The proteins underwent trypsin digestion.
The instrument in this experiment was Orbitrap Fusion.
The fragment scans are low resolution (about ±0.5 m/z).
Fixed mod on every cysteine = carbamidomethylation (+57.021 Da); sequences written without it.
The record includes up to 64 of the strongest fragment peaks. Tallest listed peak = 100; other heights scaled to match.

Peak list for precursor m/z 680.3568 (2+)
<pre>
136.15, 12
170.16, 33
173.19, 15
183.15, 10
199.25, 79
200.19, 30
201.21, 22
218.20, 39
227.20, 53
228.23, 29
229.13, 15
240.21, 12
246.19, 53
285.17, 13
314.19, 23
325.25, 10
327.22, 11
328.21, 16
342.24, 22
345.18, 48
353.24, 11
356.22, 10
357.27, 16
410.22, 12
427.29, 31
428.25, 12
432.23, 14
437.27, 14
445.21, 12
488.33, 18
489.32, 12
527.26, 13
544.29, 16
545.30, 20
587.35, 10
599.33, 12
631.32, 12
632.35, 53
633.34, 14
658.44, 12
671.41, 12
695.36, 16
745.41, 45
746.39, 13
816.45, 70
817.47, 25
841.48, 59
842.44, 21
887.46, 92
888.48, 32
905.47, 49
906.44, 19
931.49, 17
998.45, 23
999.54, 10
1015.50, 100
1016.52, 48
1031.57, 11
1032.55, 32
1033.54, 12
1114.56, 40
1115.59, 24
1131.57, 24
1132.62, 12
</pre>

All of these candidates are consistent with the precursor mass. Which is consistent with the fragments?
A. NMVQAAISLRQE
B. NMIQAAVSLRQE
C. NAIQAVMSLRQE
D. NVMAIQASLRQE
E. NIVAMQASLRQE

Candidate A, NMVQAAISLRQE.

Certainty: confident
Peak annotations:
1015.50 y9
887.46 y8
816.45 y7
632.35 y5
246.19 b2
1016.52 y9 isotope
345.18 b3
745.41 y6
1114.56 y10
218.20 a2
888.48 y8 isotope
817.47 y7 isotope
1115.59 y10 isotope
545.30 y4
544.29 b5
328.21 b3-NH3
432.23 y3
633.34 y5 isotope
527.26 b5-NH3 or y4-H2O
746.39 y6 isotope
671.41 precursor-H2O 2+
445.21 a4
327.22 b3-H2O